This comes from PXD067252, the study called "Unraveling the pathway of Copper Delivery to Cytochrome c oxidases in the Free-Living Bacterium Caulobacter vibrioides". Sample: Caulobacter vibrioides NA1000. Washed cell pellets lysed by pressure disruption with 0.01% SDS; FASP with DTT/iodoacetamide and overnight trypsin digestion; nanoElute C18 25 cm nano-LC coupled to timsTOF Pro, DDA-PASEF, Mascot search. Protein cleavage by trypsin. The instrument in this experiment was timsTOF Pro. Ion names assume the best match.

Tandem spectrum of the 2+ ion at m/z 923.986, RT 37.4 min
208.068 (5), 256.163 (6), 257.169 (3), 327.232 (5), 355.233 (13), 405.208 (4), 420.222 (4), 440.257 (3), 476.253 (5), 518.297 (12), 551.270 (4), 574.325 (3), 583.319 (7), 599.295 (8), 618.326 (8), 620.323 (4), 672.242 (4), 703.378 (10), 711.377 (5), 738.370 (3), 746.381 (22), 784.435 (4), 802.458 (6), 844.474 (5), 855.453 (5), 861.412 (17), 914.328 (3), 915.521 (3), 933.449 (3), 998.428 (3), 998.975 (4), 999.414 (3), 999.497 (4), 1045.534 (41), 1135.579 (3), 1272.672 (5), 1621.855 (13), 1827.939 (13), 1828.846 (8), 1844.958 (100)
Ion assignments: 256.163 b3 | 355.233 b4 | 518.297 b5 | 583.319 y5 | 703.378 b7 | 738.370 y13-NH3^2 | 746.381 y6 | 784.435 b8-H2O | 802.458 b8 | 861.412 y7 | 915.521 b9 | 1045.534 y9 | 1272.672 y11
Candidate sequences: {"AIAVYGQVLADYPNQPK": "confident"}
Modified residues: none | Formula: C85H131N21O25 | Theoretical neutral mass: 1845.9625 Da | Intensity explained: 39% | Backbone bonds with an ion: 10 of 16 | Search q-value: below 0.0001 | Organism: Caulobacter vibrioides | Residues whose order the peaks leave open: A1-A3, P13-K17